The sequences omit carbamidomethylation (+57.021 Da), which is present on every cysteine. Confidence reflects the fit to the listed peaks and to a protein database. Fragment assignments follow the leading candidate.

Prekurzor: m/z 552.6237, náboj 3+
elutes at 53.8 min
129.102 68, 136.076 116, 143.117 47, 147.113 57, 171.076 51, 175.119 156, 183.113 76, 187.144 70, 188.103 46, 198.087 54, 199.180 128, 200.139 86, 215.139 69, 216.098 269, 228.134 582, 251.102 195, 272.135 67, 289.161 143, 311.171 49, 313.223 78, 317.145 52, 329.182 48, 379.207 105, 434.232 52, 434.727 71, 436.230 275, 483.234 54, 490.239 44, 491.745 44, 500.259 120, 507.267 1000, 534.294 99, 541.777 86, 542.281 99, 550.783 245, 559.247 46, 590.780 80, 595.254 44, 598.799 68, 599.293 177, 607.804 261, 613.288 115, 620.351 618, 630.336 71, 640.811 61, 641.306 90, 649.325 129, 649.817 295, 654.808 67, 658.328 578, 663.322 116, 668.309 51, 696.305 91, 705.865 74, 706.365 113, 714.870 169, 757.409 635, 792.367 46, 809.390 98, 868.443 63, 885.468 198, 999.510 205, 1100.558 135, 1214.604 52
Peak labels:
175.119  y(1) +R
289.161  y(2) +N
436.230  y(3) +F
507.267  y(4) +A
620.351  y(5) +I
757.409  y(6) +H
379.207  y(6)(2+)
885.468  y(7) +Q
999.510  y(8) +N
500.259  y(8)(2+)
1100.558  y(9) +T
550.783  y(9)(2+)
1214.604  y(10) +N
607.804  y(10)(2+)
658.328  y(11)(2+) +T
714.870  y(12)(2+) +L
228.134  b(3) +GGL
272.135  y(2)-NH3
490.239  y(4)-NH3
868.443  y(7)-NH3
434.727  y(7)-NH3(2+)
491.745  y(8)-NH3(2+)
541.777  y(9)-H2O(2+)
598.799  y(10)-H2O(2+)
599.293  y(10)-NH3(2+)
649.325  y(11)-H2O(2+)
649.817  y(11)-NH3(2+)
705.865  y(12)-H2O(2+)
200.139  a(3)
187.144  internal-LT-CO
188.103  internal-TN-CO
198.087  internal-TN-H2O
215.139  internal-LT
216.098  internal-TN
311.171  internal-LTN-H2O
317.145  internal-TNT
329.182  internal-LTN
542.281  y(9)-H2O(2+) 13C
706.365  y(12)-H2O(2+) 13C
Proposed peptide: GGLLTNTNQHIAFNR
Estimated probability: 99%
Matched intensity: 79%
Backbone bonds with an ion: 12 of 14
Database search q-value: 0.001
Taxon: Segatella baroniae
Neutral mass: 1654.849 Da
Specificity: one end was not made by the enzyme

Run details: This sample is of Segatella baroniae B14 origin. Sample conditions: strain: B14; material: cells; medium: M2-B. Protein digestion was performed with trypsin. Tandem mass spectra were obtained on Q Exactive HF by means of HCD fragmentation.